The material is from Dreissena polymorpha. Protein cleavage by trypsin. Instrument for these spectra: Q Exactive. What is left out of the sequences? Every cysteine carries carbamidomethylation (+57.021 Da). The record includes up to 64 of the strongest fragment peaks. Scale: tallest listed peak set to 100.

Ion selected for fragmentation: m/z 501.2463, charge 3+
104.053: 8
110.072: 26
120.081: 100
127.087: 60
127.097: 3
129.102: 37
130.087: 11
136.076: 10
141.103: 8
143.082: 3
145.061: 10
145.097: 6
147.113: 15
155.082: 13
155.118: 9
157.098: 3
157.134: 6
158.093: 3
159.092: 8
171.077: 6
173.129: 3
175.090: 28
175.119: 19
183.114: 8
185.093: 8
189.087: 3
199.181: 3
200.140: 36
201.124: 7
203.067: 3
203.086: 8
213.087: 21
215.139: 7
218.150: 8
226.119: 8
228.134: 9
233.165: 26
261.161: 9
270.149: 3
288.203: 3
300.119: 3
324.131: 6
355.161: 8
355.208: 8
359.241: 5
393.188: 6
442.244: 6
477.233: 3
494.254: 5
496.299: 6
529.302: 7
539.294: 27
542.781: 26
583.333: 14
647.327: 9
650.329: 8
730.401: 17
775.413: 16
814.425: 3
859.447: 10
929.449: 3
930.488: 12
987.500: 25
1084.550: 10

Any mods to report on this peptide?
Nope.

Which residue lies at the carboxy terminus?
Arginine (R).

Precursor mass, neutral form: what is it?
By the relation M = (m/z − 1.00728) × 3, M is 1500.717 Da.

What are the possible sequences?
AMSGAPGAEFSHALR (very high)

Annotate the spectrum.
175.119 is y1, 288.203 is y2, 359.241 is y3, 496.299 is y4, 583.333 is y5, 730.401 is y6, 859.447 is y7, 930.488 is y8, 987.500 is y9, 494.254 is y9^2, 1084.550 is y10, 542.781 is y10^2, 650.329 is y13^2, 203.086 is b2, 158.093 is y1-17, 175.090 is a2, 127.087 is int(PG-28), 145.061 is int(SG), 155.082 is int(PG), 226.119 is int(GAP), 355.161 is int(PGAE), 104.053 is immonium M, 110.072 is immonium H, 120.081 is immonium F

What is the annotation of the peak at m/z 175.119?
The peak at m/z 175.119 comes from y1, that is, the last residue (R), charge 1+.